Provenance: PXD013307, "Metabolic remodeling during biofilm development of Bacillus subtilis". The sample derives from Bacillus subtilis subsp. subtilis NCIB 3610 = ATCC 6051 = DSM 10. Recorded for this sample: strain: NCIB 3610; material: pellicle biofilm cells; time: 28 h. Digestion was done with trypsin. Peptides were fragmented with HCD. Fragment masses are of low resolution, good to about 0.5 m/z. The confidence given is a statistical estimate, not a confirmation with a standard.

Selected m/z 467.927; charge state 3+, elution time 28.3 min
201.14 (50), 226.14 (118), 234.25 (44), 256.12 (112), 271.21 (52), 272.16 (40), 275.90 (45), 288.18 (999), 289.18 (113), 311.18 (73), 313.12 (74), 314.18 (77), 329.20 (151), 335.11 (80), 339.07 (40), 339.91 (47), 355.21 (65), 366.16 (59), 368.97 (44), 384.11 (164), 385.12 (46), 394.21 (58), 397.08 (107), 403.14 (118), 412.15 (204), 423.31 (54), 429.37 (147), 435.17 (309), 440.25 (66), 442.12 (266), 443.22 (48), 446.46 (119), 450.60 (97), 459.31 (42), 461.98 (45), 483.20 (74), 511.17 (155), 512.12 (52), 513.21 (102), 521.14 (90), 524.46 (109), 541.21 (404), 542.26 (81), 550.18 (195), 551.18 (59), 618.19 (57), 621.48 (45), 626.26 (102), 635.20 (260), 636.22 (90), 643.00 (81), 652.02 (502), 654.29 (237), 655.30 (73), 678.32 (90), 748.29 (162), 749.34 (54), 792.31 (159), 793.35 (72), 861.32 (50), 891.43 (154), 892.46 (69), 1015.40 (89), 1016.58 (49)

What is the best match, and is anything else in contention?
RGDIVIINGETSK
P(correct): 0.99

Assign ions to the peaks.
271.21: b5(2+)
329.20: b3
335.11: y3
384.11: b7(2+)
442.12: b4
443.22: b4+i
513.21: a5
521.14: y5
541.21: b5
542.26: b5+i
618.19: y6-NH3
635.20: y6
636.22: y6+i
654.29: b6
655.30: b6+i
748.29: y7
861.32: y8